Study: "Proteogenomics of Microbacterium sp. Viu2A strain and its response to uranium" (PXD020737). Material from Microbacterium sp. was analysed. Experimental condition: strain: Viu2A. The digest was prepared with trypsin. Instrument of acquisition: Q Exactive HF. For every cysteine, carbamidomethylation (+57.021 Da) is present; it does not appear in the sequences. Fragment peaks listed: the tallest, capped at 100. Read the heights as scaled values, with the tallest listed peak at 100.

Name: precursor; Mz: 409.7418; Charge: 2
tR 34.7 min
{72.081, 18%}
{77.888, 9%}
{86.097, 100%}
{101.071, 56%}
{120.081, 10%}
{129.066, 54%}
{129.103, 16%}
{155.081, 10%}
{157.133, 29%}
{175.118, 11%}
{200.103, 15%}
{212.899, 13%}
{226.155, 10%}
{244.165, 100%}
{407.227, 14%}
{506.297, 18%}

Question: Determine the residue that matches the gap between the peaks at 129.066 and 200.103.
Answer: The match is alanine (A): gap 71.037, residue mass 71.037.

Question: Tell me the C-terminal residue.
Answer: K, that is, lysine.

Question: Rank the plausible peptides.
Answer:
- GAAIVYPK	almost certain

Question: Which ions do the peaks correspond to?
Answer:
y2	244.165
y3	407.227
y4	506.297
b2	129.066
b3	200.103
y1-H2O	129.103
y2-H2O	226.155
a2	101.071
immonium V	72.081
immonium L/I	86.097